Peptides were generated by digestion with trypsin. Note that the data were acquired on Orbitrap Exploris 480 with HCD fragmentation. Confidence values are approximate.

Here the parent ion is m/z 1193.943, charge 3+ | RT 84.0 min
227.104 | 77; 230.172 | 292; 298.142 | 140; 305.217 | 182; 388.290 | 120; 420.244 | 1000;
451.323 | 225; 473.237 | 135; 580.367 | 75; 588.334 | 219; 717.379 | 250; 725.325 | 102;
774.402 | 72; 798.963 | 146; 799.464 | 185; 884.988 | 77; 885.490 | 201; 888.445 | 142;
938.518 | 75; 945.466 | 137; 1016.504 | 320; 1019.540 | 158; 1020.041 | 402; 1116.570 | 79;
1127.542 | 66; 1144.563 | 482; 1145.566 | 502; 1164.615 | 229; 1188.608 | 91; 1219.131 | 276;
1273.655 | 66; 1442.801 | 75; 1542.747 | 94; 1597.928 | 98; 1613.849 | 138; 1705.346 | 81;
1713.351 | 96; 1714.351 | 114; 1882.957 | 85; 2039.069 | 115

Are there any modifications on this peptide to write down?
Yes, the peptide has a TMTpro tag on the N-terminus, a TMTpro tag on K19 and a TMTpro tag on K26.

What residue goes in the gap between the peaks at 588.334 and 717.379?
That is a gap of 129.045, so it matches glutamate (E) (residue mass 129.043).

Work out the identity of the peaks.
451.32 → y1 +K[+304.2071]
580.37 → y2 +E
938.52 → y5 +ETQ
1164.62 → y7 +PE
798.96 → y8 2+ +K[+304.2071]
884.99 → y10 2+ +GD
1019.54 → y13 2+ +PGD
420.24 → b1 +[+304.2071]-D
588.33 → b3 +PA
717.38 → b4 +E
774.40 → b5 +G
888.45 → b6 +N
945.47 → b7 +G
1016.50 → b8 +A
1144.56 → b9 +Q
1542.75 → b13
1273.66 → y18-H2O 2+
1127.54 → b9-NH3
1116.57 → a9
227.10 → internal PE
298.14 → internal PAE
305.22 → intact tag
799.46 → y8 2+ 13C
1145.57 → b9 13C

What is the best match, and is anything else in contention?
[+304.2071]-DPAEGNGAQPEATPGDGDK[+304.2071]PEETQEK[+304.2071]
Certainty: 99%

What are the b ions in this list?
b1, b3, b4, b5, b6, b7, b8, b9 and b13.